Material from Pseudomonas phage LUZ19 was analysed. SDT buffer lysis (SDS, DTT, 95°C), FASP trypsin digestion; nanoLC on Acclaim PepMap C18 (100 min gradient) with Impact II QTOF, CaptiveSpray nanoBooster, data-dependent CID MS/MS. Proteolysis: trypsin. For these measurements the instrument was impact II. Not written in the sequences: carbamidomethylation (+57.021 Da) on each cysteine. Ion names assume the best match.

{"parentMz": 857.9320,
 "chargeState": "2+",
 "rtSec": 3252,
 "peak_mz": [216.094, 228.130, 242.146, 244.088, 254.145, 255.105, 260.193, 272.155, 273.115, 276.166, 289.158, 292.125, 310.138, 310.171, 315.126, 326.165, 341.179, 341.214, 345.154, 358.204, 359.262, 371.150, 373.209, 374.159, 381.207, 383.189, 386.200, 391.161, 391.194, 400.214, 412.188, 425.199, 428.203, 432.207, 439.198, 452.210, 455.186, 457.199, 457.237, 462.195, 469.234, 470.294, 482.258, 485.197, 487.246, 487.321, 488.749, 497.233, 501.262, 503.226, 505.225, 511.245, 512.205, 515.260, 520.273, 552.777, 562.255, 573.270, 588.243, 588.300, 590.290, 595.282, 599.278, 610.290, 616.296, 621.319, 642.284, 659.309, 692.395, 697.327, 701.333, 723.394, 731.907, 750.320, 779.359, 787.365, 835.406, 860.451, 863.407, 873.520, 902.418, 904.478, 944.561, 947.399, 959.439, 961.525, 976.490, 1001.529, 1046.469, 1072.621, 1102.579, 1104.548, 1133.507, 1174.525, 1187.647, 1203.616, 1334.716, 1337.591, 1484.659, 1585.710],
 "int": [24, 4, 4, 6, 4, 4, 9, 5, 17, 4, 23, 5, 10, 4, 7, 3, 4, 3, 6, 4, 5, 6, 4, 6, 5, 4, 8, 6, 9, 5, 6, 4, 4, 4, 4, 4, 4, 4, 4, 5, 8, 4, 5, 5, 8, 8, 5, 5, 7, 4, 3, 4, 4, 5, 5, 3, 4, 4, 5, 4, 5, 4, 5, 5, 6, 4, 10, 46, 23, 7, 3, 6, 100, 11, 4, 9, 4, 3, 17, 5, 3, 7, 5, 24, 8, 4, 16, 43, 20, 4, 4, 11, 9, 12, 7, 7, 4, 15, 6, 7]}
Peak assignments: 1001.529 (y9), 692.395 (y6), 501.262 (y9^2), 904.478 (y8), 381.207 (y3), 482.258 (y4), 242.146 (b3), 1102.579 (y10), 310.171 (y2), 595.282 (b8-H2O)
Rank 1: ALGGEGGATPPDPLTAYK [80%] or other [20%]
Precursor neutral mass: 1713.849 Da